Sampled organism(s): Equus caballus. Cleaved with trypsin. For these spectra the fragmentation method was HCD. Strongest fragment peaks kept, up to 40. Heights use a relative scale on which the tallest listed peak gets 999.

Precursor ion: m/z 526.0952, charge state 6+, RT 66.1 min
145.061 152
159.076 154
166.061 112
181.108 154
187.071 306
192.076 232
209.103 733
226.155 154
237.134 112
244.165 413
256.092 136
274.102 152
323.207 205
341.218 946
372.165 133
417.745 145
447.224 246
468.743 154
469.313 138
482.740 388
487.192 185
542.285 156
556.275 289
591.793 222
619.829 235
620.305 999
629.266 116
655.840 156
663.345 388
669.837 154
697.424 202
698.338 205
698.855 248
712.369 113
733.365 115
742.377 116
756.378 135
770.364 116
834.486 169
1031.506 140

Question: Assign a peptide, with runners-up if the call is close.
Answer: AHYDLRHAFAGVGSGESASGEAFHVEKPPK
Certainty: firm

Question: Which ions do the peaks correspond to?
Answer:
145.061 int(GS)
159.076 int(SA)
181.108 a(2)
187.071 int(GE)
209.103 b(2)
226.155 y(2)-H2O
237.134 int(HV)
244.165 y(2)
256.092 int(SGE-H2O)
274.102 int(SGE)
323.207 y(3)-H2O
341.218 y(3)
372.165 b(3)
417.745 y(7) 2+
447.224 b(7) 2+
469.313 y(4)
482.740 b(8) 2+
487.192 b(4)
556.275 b(9) 2+
591.793 b(10) 2+
619.829 y(11) 2+
620.305 b(11) 2+
663.345 y(12) 2+
669.837 b(12) 2+
697.424 y(6)
742.377 y(14) 2+
756.378 b(6)
834.486 y(7)

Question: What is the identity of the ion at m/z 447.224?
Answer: It is b(7) 2+ at m/z 447.224: the first 7 residues (AHYDLRH), charge 2+.